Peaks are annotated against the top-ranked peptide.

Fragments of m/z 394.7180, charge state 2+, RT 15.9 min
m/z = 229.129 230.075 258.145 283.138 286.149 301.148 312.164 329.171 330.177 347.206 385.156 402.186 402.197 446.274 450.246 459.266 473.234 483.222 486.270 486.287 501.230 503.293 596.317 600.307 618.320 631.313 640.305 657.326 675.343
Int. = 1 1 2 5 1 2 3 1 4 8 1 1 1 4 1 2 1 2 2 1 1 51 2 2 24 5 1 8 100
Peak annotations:
y3 +TAR: 347.206
y4 +V: 446.274
y5 +G: 503.293
y6 +D: 618.320
y7 +G: 675.343
y2-NH3: 229.129
y3-NH3: 330.177
y5-NH3: 486.270
y6-H2O: 600.307
y6-NH3 2+: 301.148
y7-H2O: 657.326
y7-H2O 2+: 329.171
a3: 258.145
internal GDG: 230.075
Top candidate: IGDGVTAR (prob. 99%)
Mods: none; Theoretical neutral mass: 787.4188 Da; Error: +3.3 ppm; Intensity explained: 87%; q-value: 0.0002; Protein: 3-hydroxybutyryl-CoA dehydratase (CCNA_00741, A0A0H3C6G7); Protein's organism: Caulobacter vibrioides

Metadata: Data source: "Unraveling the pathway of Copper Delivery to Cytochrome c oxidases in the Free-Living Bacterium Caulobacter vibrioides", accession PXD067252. Origin (species): Caulobacter vibrioides NA1000. The sample: strain: NA1000; material: whole cells. The peptides result from digestion with trypsin. Spectra were acquired on timsTOF Pro.